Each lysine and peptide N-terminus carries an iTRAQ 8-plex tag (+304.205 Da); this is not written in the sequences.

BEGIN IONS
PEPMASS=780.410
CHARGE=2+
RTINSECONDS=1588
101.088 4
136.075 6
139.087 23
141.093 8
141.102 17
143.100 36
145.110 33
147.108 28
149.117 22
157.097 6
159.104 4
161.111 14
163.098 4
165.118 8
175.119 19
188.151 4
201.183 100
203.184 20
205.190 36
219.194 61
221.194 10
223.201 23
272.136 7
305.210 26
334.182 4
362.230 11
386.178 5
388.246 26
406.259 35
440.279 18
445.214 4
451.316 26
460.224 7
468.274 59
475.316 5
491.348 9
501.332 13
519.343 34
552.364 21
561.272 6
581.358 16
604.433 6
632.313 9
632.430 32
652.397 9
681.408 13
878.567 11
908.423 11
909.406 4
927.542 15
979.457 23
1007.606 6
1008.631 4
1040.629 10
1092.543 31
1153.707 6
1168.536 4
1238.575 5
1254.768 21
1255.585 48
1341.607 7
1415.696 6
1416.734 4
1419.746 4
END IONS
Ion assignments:
175.119: y1
460.224: y4
561.272: y5
632.313: y6
908.423: y8
979.457: y9
1092.543: y10
468.274: b1
581.358: b2
652.397: b3
272.136: y2-NH3
386.178: y3-NH3
440.279: a1
136.075: imm Y
305.210: cleaved tag
Proposed sequence: YLAEFATGNNR
Chance of being right: 99%
Modifications: only the fixed ones
Calculated mass: 1558.8047 Da
Intensity explained: 23%
Bonds covered: 7 of 10
Species: Acanthochromis polyacanthus
Precursor neutral mass: 1558.805 Da
Probably mixed in: TIIFVETK/2 at m/z 779.99, with y1 451.316, b2 519.343, y2 552.364, b3 632.430, y3 681.408, b5 878.567, y5 927.542, b6 1007.606, y6 1040.629, y7 1153.707

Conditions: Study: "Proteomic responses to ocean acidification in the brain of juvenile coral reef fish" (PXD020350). The sample analysed here came from Acanthochromis polyacanthus. Experimental condition: material: whole brain; time: juvenile, 5 weeks old; extract: protein, tryptic peptides, SCX fractionated; mixed channels: control and elevated CO2 (short-term, long-term, inter-generational) for sensitive and tolerant parental phenotypes. Digestion enzyme: trypsin. Mass spectrometer used: Q Exactive HF.